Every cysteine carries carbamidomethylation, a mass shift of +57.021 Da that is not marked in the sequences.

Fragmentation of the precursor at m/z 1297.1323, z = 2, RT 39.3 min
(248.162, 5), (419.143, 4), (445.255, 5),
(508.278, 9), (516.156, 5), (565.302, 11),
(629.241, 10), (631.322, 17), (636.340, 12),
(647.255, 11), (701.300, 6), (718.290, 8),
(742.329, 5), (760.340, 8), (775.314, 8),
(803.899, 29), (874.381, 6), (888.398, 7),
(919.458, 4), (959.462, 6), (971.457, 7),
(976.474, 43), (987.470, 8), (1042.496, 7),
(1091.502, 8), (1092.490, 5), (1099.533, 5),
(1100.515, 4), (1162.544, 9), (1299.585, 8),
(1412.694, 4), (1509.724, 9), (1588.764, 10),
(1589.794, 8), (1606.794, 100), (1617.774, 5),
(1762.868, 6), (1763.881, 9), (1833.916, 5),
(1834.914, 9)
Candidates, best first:
1. LDSDSEIAGVPPLHADGPGEAGPYTK (99%)
Modifications: none | Chemical formula: C113H173N29O41 | Error: +6.0 ppm | Bonds covered: 16 of 25 | Measured neutral mass: 2592.250 Da
Ion assignments:
(248.162, 5) (y2+), (419.143, 4) (int SDSE), (445.255, 5) (int PPLH),
(508.278, 9) (y4+), (516.156, 5) (unknown), (565.302, 11) (y5+),
(629.241, 10) (b6-H2O+), (631.322, 17) (int PPLHAD), (636.340, 12) (y6+),
(647.255, 11) (b6+), (701.300, 6) (unknown), (718.290, 8) (unknown),
(742.329, 5) (b7-H2O+), (760.340, 8) (b7+), (775.314, 8) (unknown),
(803.899, 29) (y16++), (874.381, 6) (unknown), (888.398, 7) (b9+),
(919.458, 4) (y9+), (959.462, 6) (y10-NH3+), (971.457, 7) (unknown),
(976.474, 43) (y10+), (987.470, 8) (b10+), (1042.496, 7) (unknown),
(1091.502, 8) (y11+), (1092.490, 5) (unknown), (1099.533, 5) (unknown),
(1100.515, 4) (unknown), (1162.544, 9) (y12+), (1299.585, 8) (y13+),
(1412.694, 4) (y14+), (1509.724, 9) (y15+), (1588.764, 10) (y16-H2O+),
(1589.794, 8) (a16+), (1606.794, 100) (y16+), (1617.774, 5) (b16+),
(1762.868, 6) (y18+), (1763.881, 9) (y18+ M+1), (1833.916, 5) (y19+),
(1834.914, 9) (y19+ M+1)

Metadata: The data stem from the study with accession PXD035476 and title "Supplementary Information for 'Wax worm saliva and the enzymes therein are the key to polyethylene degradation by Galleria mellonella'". This one is from Galleria mellonella. Sample conditions: material: saliva; time: larva; medium: beeswax. The enzyme used for digestion was trypsin. Data were collected on Q Exactive HF.